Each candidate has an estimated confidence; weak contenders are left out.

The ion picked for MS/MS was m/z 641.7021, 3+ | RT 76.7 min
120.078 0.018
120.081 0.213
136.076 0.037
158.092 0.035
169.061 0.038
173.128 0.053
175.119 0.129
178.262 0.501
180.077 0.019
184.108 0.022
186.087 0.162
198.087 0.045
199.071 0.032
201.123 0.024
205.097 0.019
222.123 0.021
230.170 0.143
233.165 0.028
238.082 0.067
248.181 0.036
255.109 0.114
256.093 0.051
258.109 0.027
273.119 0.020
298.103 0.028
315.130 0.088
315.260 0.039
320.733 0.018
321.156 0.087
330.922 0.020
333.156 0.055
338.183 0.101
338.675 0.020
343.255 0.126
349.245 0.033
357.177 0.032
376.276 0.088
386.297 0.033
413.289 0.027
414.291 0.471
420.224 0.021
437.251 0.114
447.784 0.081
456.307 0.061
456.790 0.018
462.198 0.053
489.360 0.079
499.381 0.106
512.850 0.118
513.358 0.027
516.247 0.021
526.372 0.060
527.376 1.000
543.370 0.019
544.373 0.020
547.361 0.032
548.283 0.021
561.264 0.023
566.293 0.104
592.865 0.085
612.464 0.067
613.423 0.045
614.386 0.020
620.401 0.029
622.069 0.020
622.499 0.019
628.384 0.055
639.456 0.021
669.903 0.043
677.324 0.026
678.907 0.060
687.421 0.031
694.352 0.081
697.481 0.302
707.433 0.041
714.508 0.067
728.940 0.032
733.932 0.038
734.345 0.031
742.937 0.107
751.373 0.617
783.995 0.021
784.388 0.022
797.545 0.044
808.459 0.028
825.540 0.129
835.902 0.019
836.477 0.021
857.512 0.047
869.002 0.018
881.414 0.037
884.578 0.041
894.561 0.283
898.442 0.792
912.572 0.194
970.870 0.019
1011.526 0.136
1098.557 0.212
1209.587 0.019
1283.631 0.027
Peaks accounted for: 175.119 -> y1 +R, 338.183 -> y2 +Y, 437.251 -> y3 +V, 566.293 -> y4 +E, 694.352 -> y5 +Q, 751.373 -> y6 +G, 898.442 -> y7 +F, 1011.526 -> y8 +L, 1098.557 -> y9 +S, 1283.631 -> y11 +GQ, 343.255 -> b1 +(+229.16)-L, 414.291 -> b2 +A, 527.376 -> b3 +L, 697.481 -> b5 +IG, 825.540 -> b6 +Q, 912.572 -> b7 +S, 158.092 -> y1-NH3, 321.156 -> y2-NH3, 420.224 -> y3-NH3, 548.283 -> y4-H2O, 677.324 -> y5-NH3, 338.675 -> y5-H2O 2+, 734.345 -> y6-NH3, 881.414 -> y7-NH3, 1209.587 -> y10-NH3, 894.561 -> b7-H2O, 315.260 -> a1, 386.297 -> a2, 499.381 -> a3, 797.545 -> a6, 884.578 -> a7, 173.128 -> SL-CO internal, 186.087 -> GQ internal, 201.123 -> SL internal, 205.097 -> FG internal, 255.109 -> GQS-H2O internal, 258.109 -> QE internal, 273.119 -> GQS internal, 315.130 -> GQE internal, 333.156 -> FGQ internal, 357.177 -> QEV internal, 462.198 -> FGQE internal, 120.081 -> immonium F, 136.076 -> immonium Y, 230.170 -> tag ion
Rank 1: (+229.16)-LALIGQSLFGQEVYR
Probability: 99%
Other contenders: none
Formula: C86[13C]4H144N21[15N]O24
Monoisotopic mass: 1922.0828 Da
Explained intensity: 71%
Neutral mass: 1922.084 Da

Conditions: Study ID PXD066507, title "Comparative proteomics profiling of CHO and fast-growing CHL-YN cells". The sample was taken from Cricetulus griseus. Peptides were generated by digestion with trypsin. Spectra were acquired by HCD fragmentation; the instrument was Orbitrap Fusion Lumos.